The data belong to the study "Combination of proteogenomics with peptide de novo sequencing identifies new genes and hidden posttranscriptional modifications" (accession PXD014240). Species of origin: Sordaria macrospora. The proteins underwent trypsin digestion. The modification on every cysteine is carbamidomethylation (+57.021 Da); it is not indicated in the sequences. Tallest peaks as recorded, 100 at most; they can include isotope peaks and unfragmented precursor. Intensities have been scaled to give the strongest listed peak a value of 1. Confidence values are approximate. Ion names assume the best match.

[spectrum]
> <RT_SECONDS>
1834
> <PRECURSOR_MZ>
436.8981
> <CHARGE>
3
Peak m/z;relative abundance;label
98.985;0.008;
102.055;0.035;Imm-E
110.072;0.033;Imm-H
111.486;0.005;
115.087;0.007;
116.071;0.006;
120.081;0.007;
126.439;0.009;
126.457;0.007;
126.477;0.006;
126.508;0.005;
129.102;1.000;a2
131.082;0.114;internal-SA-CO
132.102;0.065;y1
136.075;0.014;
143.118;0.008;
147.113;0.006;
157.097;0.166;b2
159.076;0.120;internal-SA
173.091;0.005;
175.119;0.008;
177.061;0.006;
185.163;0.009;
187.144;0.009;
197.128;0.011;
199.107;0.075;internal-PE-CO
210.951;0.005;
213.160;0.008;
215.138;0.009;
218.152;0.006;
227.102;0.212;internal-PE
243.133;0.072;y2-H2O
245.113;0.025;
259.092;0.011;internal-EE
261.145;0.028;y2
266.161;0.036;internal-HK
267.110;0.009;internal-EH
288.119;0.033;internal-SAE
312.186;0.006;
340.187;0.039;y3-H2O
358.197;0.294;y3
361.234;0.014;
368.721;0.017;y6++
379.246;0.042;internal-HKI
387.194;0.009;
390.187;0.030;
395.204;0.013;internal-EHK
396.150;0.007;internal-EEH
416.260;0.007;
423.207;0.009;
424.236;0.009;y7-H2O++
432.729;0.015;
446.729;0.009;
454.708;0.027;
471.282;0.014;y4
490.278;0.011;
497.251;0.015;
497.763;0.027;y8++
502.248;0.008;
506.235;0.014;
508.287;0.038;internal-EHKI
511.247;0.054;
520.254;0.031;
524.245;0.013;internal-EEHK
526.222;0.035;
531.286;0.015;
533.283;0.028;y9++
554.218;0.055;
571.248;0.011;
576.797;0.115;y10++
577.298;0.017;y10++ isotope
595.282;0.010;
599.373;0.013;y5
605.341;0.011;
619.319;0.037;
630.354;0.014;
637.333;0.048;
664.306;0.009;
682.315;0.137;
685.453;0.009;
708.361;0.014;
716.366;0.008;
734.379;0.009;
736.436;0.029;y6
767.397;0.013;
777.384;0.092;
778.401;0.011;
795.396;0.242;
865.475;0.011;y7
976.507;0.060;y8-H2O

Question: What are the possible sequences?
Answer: GVSAEEHKIPEL (prob. 0.99)

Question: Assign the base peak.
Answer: Peak m/z 129.102 -> a2: the first 2 residues (GV), charge 1+, minus CO.

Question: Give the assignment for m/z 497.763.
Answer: At m/z 497.763: y8++, corresponding to the last 8 residues (EEHKIPEL), charge 2+.

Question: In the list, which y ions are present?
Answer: y1, y2, y3, y4, y5, y6, y7, y8, y9 and y10.